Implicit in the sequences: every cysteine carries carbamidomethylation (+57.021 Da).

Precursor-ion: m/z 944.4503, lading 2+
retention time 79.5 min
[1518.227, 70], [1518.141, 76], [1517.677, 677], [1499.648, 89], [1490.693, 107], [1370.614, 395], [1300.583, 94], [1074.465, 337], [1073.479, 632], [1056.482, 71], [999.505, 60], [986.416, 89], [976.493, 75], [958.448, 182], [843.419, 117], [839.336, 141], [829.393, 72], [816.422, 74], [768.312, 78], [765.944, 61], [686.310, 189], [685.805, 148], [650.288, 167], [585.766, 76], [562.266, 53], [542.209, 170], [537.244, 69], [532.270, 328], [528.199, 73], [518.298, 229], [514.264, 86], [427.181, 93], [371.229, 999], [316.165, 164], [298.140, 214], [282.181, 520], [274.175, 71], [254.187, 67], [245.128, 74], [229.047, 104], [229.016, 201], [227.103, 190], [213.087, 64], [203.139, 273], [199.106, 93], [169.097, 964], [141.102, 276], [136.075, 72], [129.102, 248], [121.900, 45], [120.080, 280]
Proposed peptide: KSSASAPDVDDPEAFPALA
Conf.: 99%
Modifications: none; Calculated mass: 1886.8898 Da; Mass error: -2.0 ppm; Share of listed intensity explained: 78%; Organism: Homo sapiens; Residues whose order the peaks leave open: K1-A6, P7-V9, L18-A19
Identified fragments:
y4 371.229
int. AP 169.097
b15 1517.677
b11 1073.479
int. PAL 282.181
b14 1370.614
b6 532.270
F immonium 120.080
int. AP-CO 141.102
y2 203.139
y5 518.298
int. PEA 298.140
int. PE 227.103
b14^2 M+1 686.310
b10 958.448
int. PDVDD 542.209
b13^2 650.288
int. AFP 316.165
b14^2 685.805
b9 843.419
b2-NH3 199.106
int. PDVD 427.181
b15-H2O 1499.648
b6-H2O 514.264
b12^2 585.766
int. FP 245.128
y3 274.175
b11^2 537.244
int. PD 213.087

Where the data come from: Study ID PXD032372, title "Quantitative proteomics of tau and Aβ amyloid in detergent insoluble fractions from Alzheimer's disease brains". This one is from Homo sapiens. Sample details: material: frontal cortex; clinical group: Alzheimer's disease. Digestion enzyme: Lys-N. Setup: Orbitrap Eclipse, HCD.